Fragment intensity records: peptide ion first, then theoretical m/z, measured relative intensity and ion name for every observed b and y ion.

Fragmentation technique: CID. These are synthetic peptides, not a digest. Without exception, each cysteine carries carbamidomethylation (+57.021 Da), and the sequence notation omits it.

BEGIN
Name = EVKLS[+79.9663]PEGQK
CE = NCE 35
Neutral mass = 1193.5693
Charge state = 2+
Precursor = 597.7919
No.,Peak m/z,norm. int.,assignment
1,229.118,6,b2
2,275.171,14,y2
3,319.151,4,b5(2+)
4,332.193,26,y3
5,357.213,8,b3
6,363.147,82,y6(2+)
7,419.689,2,y7(2+)
8,432.199,3,b7(2+)
9,460.710,3,b8(2+)
10,461.235,5,y4
11,470.297,9,b4
12,483.736,99,y8(2+)
13,524.739,18,b9(2+)
14,533.271,71,y9(2+)
15,558.288,100,y5
16,637.296,5,b5
17,725.287,27,y6
18,734.348,20,b6
19,838.371,33,y7
20,863.391,12,b7
21,920.412,11,b8
22,966.466,7,y8
23,1048.471,21,b9
24,1065.534,36,y9
END

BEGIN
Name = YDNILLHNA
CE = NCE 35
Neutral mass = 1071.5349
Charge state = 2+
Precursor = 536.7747
No.,Peak m/z,norm. int.,assignment
1,204.098,3,y2
2,279.098,16,b2
3,341.157,45,y3
4,393.140,19,b3
5,397.730,4,y7(2+)
6,435.229,2,b7(2+)
7,454.241,58,y4
8,455.243,6,y8(2+)
9,492.251,20,b8(2+)
10,506.225,57,b4
11,567.325,100,y5
12,619.309,24,b5
13,680.409,13,y6
14,732.393,18,b6
15,794.452,37,y7
16,869.452,10,b7
17,909.479,6,y8
END

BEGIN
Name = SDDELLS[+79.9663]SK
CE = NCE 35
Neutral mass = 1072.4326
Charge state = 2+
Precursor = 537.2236
No.,Peak m/z,norm. int.,assignment
1,203.066,19,b2
2,234.145,8,y2
3,318.093,14,b3
4,401.143,100,y3
5,436.194,4,y7(2+)
6,447.136,16,b4
7,493.708,7,y8(2+)
8,514.227,42,y4
9,560.220,24,b5
10,627.311,22,y5
11,673.304,52,b6
12,756.354,18,y6
13,840.302,2,b7
14,871.381,44,y7
15,927.334,2,b8
16,986.408,2,y8
END

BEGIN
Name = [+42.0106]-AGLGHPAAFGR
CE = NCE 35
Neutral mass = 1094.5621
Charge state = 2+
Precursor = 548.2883
No.,Peak m/z,norm. int.,assignment
1,232.140,2,y2
2,284.160,4,b3
3,309.672,2,y6(2+)
4,323.669,2,b7(2+)
5,341.182,3,b4
6,378.201,8,y7(2+)
7,379.209,3,y3
8,406.712,6,y8(2+)
9,432.722,1,b9(2+)
10,450.246,24,y4
11,461.233,2,b10(2+)
12,463.254,3,y9(2+)
13,478.241,30,b5
14,491.764,13,y10(2+)
15,521.283,5,y5
16,575.294,1,b6
17,618.336,100,y6
18,646.331,3,b7
19,717.368,3,b8
20,755.395,8,y7
21,812.416,18,y8
22,864.436,2,b9
END

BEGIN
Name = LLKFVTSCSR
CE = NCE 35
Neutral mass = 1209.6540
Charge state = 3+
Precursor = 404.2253
No.,Peak m/z,norm. int.,assignment
1,175.119,1,y1
2,211.594,2,y3(2+)
3,227.175,13,b2
4,255.110,11,y4(2+)
5,262.151,6,y2
6,301.207,3,b5(2+)
7,305.634,15,y5(2+)
8,351.731,16,b6(2+)
9,355.270,1,b3
10,395.247,8,b7(2+)
11,422.182,19,y3
12,475.262,2,b8(2+)
13,492.750,100,y8(2+)
14,502.339,1,b4
15,509.214,31,y4
16,549.292,34,y9(2+)
17,601.407,10,b5
18,610.261,10,y5
19,702.455,4,b6
20,856.398,2,y7
END